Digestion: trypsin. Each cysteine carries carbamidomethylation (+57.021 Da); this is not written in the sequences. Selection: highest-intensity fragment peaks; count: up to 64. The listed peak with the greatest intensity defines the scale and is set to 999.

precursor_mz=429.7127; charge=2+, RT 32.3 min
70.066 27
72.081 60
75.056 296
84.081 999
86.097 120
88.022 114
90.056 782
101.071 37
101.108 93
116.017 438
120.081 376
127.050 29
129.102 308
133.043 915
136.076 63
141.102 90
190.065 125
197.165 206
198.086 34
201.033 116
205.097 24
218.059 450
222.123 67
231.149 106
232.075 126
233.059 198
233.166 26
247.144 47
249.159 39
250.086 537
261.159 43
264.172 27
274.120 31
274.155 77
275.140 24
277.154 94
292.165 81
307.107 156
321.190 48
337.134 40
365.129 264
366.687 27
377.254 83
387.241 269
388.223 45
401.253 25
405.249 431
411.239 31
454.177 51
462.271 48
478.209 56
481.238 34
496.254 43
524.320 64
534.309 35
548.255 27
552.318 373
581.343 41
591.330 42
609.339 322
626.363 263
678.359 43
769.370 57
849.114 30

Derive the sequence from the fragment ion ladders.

From precursor m/z 429.7127 and charge 2+, the neutral mass comes to 857.411 Da.

Start at 19.018 (water plus a proton) and follow the y series from the C-terminus:
y1 90.056: +71.038 = A
y2 250.086: +160.030 = C(+57.02)
y3 307.107: +57.021 = G
y4 454.177: +147.070 = F
Between the last y ion and the whole peptide (MH+): 404.24 = a gap, not read here

The b series goes from the N-terminus, and its starting value is a proton (1.007):
b2 292.165: +291.158 = possibly K + Y (order not shown)
b3 405.249: +113.084 = L/I
b4 552.318: +147.069 = F
b5 609.339: +57.021 = G
b6 769.370: +160.031 = C(+57.02)
The gap from the last b ion to the whole peptide (MH+, less water) is 71.04, which corresponds to A

Putting the steps together: <gap 291.158>LFGCA. This is not a full sequence. L stands for leucine or isoleucine, which have the same mass.

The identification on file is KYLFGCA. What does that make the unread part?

291.158 = KY (calculated 291.158)
Calculated mass 857.411 Da; observed 857.411 Da.

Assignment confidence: 98%
Fragment annotation:
84.08: imm K-17
86.10: imm L/I
90.06: y1
101.11: a1
120.08: imm F
133.04: imm C(cam)
136.08: imm Y
232.08: y2-18
250.09: y2
264.17: a2
274.16: b2-18
275.14: b2-17
292.17: b2
307.11: y3
365.13: internal-FGC
377.25: a3
387.24: b3-18
388.22: b3-17
405.25: b3
454.18: y4
478.21: internal-LFGC
524.32: a4
534.31: b4-18
552.32: b4
581.34: a5
591.33: b5-18
609.34: b5
769.37: b6